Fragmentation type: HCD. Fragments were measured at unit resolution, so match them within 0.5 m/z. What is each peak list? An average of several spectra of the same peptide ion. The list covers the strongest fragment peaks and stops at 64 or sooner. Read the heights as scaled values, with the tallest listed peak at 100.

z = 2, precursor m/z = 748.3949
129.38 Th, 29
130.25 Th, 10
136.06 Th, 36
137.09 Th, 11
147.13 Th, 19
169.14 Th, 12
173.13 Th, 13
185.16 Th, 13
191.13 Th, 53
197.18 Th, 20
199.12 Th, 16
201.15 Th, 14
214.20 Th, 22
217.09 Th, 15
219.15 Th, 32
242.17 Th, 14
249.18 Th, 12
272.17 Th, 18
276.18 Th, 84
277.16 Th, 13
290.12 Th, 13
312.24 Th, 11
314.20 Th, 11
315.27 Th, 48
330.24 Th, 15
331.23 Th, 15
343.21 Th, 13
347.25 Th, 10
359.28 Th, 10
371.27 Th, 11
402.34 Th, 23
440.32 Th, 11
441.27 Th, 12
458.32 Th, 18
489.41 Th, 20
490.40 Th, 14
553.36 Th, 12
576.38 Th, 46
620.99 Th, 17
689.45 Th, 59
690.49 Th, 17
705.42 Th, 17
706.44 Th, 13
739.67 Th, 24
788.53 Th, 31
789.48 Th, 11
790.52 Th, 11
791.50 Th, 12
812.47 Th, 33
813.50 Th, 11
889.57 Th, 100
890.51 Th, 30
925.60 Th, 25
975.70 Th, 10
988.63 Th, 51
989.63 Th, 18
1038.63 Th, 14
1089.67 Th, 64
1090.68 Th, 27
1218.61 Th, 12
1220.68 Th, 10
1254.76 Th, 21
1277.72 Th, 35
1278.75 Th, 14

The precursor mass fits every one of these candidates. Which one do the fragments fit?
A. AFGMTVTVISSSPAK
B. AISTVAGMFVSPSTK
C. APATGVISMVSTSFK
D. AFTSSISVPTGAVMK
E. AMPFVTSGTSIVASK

Candidate A. The number of matched b and y ions is 14 for A, 3 for B, 2 for C, 7 for D and 3 for E.

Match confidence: 99%
Ions assigned:
y1+	147.13
a2+	191.13
b2-H2O+ or y2-NH3+	201.15
b2+	219.15
b3+	276.18
y3+	315.27
y4+	402.34
y5+	489.41
y6+	576.38
y7+	689.45
y7+ 13C	690.49
prec-H2O++	739.67
y8+	788.53
y9+	889.57
y9+ 13C	890.51
y10+	988.63
y10+ 13C	989.63
y11+	1089.67
y11+ 13C	1090.68
y12+	1220.68
y13+	1277.72